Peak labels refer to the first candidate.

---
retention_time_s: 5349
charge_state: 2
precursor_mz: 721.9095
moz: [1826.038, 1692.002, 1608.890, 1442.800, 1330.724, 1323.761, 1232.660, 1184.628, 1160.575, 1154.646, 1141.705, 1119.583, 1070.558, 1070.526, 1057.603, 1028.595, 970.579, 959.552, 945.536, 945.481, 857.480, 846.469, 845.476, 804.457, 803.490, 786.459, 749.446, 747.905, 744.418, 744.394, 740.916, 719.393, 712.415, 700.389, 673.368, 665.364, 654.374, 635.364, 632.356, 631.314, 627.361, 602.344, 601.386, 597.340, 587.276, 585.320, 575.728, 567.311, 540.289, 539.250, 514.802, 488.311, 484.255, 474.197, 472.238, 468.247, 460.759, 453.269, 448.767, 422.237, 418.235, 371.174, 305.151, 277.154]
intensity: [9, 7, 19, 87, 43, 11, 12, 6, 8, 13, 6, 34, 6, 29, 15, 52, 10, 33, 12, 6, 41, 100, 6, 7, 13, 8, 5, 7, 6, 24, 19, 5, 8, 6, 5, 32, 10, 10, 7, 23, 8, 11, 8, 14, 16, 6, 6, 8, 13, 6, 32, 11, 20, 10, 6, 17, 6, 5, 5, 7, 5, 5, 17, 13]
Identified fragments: y4 at 488.311; y5 +N at 602.344; y7 +PF at 846.469; y8 +L at 959.552; y9 +C[Carbamidomethyl] at 1119.583; y10 +L at 1232.660; y11^2 +P at 665.364; b4 at 484.255; b5 +L at 597.340; b9 at 1070.526; y5-17 at 585.320; parent at 1442.800; internal PLC[Carbamidomethyl] at 371.174; internal PFND at 474.197; internal PFNDI at 587.276
Candidate: LPLC[Carbamidomethyl]LPFNDIIK
How sure: 99%
Monoisotopic mass: 1441.8003 Da
Bonds covered: 8 of 11
Measured neutral mass: 1441.804 Da

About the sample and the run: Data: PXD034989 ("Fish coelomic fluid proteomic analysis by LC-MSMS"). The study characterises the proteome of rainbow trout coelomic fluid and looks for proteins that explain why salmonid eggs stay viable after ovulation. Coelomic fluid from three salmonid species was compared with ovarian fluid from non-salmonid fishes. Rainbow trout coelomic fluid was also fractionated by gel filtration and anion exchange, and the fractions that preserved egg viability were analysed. Proteolysis was carried out with trypsin. Acquisition instrument: timsTOF Pro.